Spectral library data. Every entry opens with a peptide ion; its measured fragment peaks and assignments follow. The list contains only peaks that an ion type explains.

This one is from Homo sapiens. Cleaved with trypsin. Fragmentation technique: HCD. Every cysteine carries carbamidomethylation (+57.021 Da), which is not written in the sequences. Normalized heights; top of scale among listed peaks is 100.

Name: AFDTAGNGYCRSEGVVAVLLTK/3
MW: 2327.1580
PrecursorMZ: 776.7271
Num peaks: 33
120.081 96 imm F
129.102 23 y1-H2O
136.076 14 imm Y
147.113 16 y1
191.118 100 a2
217.082 16 DT internal
219.113 37 b2
248.161 30 y2
263.103 17 FD internal
334.140 21 b3
346.139 7 FDT-H2O internal
361.245 18 y3
364.150 5 FDT internal
417.177 9 b4-H2O
435.188 11 b4
474.329 17 y4
488.213 4 b5-H2O
506.226 3 b5
573.398 6 y5
644.435 11 y6
743.502 8 y7
826.448 12 y15²⁺
826.947 19 y15²⁺ M+1
883.470 7 y16²⁺
899.593 5 y9
911.978 41 y17²⁺
912.479 55 y17²⁺ M+1
947.497 24 y18²⁺
947.997 38 y18²⁺ M+1
1046.524 6 y20-H2O²⁺
1047.029 13 y20-NH3²⁺
1055.535 24 y20²⁺
1056.035 52 y20²⁺ M+1
Probability: 0.99

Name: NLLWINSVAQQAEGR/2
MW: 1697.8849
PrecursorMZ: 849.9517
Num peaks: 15
159.092 100 imm W
175.119 81 y1
200.139 71 a2
228.134 77 b2
313.224 12 a3
341.218 77 b3
432.221 9 y4
527.298 19 b4
759.375 35 y7
945.480 21 y9
1059.515 66 y10
1060.524 71 y10 M+1
1155.567 14 y11-NH3
1172.604 41 y11
1358.679 41 y12
Probability: 0.99

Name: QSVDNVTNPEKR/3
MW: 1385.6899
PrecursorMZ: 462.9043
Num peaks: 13
175.119 42 y1
216.098 17 b2
265.158 34 y4²⁺
298.140 15 b3-NH3
303.214 33 y2
526.225 58 b5-H2O
529.309 100 y4
643.353 54 y5
727.374 19 y6-NH3
744.399 81 y6
843.465 8 y7
957.515 5 y8
1072.539 4 y9
Probability: 0.99

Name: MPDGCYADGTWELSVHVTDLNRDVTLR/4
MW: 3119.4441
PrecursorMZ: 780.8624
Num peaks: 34
110.071 41 imm H
136.075 51 imm Y
159.091 100 imm W
175.118 39 y1
213.086 19 PD internal
316.128 11 a3
324.164 5 SVH internal
333.085 10 DGC internal
344.125 7 b3
430.136 11 PDGC internal
480.260 26 y12³⁺
488.316 19 y4
493.788 32 y8²⁺
542.297 5 y14³⁺
542.628 9 y14³⁺ M+1
561.176 7 b5
579.988 8 y15³⁺
580.321 11 y15³⁺ M+1
601.824 20 y10²⁺
642.354 13 y11-H2O²⁺
651.359 31 y11²⁺
719.887 61 y12²⁺
720.388 65 y12²⁺ M+1
812.937 65 y14²⁺
813.438 91 y14²⁺ M+1
869.480 53 y15²⁺
869.981 76 y15²⁺ M+1
933.999 46 y16²⁺
934.501 66 y16²⁺ M+1
1027.040 22 y17²⁺
1027.540 52 y17²⁺ M+1
1254.446 5 b11
1255.440 5 b11 M+1
1383.502 4 b12
Probability: 0.99